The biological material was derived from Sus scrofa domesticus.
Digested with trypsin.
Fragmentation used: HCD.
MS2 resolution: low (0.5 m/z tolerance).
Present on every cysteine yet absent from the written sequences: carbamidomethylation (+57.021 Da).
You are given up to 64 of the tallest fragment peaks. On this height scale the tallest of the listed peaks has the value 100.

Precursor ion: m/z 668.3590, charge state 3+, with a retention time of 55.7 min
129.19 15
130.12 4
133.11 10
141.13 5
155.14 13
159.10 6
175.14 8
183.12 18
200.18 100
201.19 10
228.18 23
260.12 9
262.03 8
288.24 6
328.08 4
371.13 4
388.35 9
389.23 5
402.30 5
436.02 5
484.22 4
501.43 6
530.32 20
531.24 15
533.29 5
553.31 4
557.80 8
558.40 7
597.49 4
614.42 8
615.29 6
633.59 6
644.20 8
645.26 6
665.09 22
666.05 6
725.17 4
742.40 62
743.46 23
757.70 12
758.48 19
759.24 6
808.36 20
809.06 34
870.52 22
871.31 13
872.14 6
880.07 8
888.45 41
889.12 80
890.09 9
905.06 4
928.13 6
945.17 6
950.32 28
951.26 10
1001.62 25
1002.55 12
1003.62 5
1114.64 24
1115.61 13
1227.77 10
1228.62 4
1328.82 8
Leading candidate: NLCTWTILMKPDQKVR (0.99)
Mods: only the fixed ones
Error: +3.0 ppm
Bonds covered: 12 of 15
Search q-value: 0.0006
Assigned peaks: y1 at 175.14 | y3 at 402.30 | y4 at 530.32 | y6 at 742.40 | y7 at 870.52 | y8 at 1001.62 | y8²⁺ at 501.43 | y9 at 1114.64 | y9²⁺ at 557.80 | y10 at 1227.77 | y10²⁺ at 614.42 | y11 at 1328.82 | y11²⁺ at 665.09 | y13²⁺ at 808.36 | y14²⁺ at 888.45 | y15²⁺ at 945.17 | b2 at 228.18 | b3-NH3 at 371.13 | a2 at 200.18 | imm W at 159.10 | y6 13C at 743.46 | y9 13C at 1115.61 | y10 13C at 1228.62